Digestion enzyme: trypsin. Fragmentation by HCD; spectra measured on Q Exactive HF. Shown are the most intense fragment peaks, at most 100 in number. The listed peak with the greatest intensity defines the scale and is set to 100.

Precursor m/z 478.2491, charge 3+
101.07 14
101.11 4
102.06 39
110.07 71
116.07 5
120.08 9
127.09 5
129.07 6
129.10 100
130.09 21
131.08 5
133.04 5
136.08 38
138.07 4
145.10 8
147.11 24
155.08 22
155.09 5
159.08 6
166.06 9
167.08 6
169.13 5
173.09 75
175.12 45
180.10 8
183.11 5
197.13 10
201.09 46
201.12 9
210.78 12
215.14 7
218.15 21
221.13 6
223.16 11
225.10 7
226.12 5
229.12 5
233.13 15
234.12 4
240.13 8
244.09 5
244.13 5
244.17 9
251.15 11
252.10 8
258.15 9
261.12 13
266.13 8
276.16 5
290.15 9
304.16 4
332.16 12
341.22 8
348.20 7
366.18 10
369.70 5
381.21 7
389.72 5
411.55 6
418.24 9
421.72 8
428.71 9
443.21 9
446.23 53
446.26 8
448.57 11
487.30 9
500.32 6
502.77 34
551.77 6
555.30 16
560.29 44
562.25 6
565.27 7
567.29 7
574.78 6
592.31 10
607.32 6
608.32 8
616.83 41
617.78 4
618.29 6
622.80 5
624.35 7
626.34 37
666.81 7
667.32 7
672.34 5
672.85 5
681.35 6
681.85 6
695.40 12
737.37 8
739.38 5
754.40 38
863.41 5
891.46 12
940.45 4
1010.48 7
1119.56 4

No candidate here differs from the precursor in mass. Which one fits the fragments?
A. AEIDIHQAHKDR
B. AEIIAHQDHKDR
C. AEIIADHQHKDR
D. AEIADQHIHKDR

A fits best.

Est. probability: 0.99
Matched peaks:
  101.07 Imm-Q
  101.11 Imm-K
  102.06 Imm-E
  110.07 Imm-H
  173.09 a2
  175.12 y1
  201.09 b2
  201.12 ID-28 internal
  223.16 IH-28 internal
  229.12 ID internal
  244.13 KD internal
  251.15 IH internal
  266.13 HQ internal
  290.15 y2
  366.18 DIH internal
  411.55 y10^3
  418.24 y3
  446.23 y7^2
  502.77 y8^2
  551.77 y9-17^2
  555.30 y4
  560.29 y9^2
  616.83 y10^2
  626.34 y5
  672.34 y11-18^2
  672.85 y11-18^2 isotope
  681.35 y11^2
  681.85 y11^2 isotope
  737.37 y6-17
  754.40 y6
  891.46 y7
  1119.56 y9